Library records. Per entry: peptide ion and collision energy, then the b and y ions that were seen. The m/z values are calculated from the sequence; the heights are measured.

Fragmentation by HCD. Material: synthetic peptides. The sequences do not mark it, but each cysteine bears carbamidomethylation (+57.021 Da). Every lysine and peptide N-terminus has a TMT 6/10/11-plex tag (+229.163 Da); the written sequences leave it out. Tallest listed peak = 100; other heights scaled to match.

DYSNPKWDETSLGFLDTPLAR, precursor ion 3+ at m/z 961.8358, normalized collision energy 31
175.119	13 (y1)
345.197	13 (b1)
456.293	6 (y4)
508.260	3 (b2)
557.341	90 (y5)
582.327	16 (b6 2+)
595.292	6 (b3)
672.367	6 (y6)
675.366	13 (b7 2+)
709.335	19 (b4)
732.880	74 (b8 2+)
785.452	6 (y7)
797.401	23 (b9 2+)
847.925	16 (b10 2+)
891.441	23 (b11 2+)
932.520	6 (y8)
947.983	23 (b12 2+)
976.494	23 (b13 2+)
989.541	26 (y9)
1050.028	16 (b14 2+)
1088.086	26 (y17 2+)
1102.625	10 (y10)
1106.570	10 (b15 2+)
1145.107	3 (y18 2+)
1163.646	10 (b6)
1164.083	100 (b16 2+)
1188.624	6 (y19 2+)
1189.658	10 (y11)
1214.607	13 (b17 2+)
1270.155	10 (y20 2+)
1290.705	10 (y12)
1319.676	3 (b19 2+)
1355.194	10 (b20 2+)
1419.748	23 (y13)
1534.775	6 (y14)
1720.854	3 (y15)

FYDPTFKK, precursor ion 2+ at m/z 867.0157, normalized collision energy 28
376.276	22 (y1)
377.239	23 (b1)
491.328	2 (y4 2+)
539.855	69 (y5 2+)
597.368	2 (y6 2+)
655.329	100 (b3)
678.900	3 (y7 2+)
679.381	4 (b7 2+)
733.534	10 (y2)
853.429	3 (b5)
880.602	8 (y3)
981.650	3 (y4)
1000.498	2 (b6)
1078.703	96 (y5)
1193.729	10 (y6)
1356.793	12 (y7)
1357.756	9 (b7)

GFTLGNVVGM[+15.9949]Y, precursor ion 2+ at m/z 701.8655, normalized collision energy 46
182.081	3 (y1)
287.192	12 (b1)
329.117	3 (y2)
434.260	24 (b2)
535.308	52 (b3)
648.392	28 (b4)
705.413	56 (b5)
819.456	100 (b6)
918.525	9 (b7)

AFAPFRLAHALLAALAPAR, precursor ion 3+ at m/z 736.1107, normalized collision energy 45
175.119	90 (y1)
301.207	45 (b1)
343.209	36 (y3)
414.246	36 (y4)
448.276	57 (b2)
460.271	14 (b6 2+)
519.313	100 (b3)
527.330	13 (y5)
552.338	22 (y11 2+)
598.367	21 (y6)
620.861	49 (b9 2+)
656.380	85 (b10 2+)
669.404	41 (y7)
712.922	73 (b11 2+)
763.434	16 (b5)
769.464	37 (b12 2+)
782.488	30 (y8)
804.982	27 (b13 2+)
840.501	8 (b14 2+)
895.572	27 (y9)
966.609	46 (y10)
1016.607	9 (b18 2+)
1103.668	38 (y11)
1174.705	21 (y12)
1287.790	16 (y13)
1608.958	7 (b13)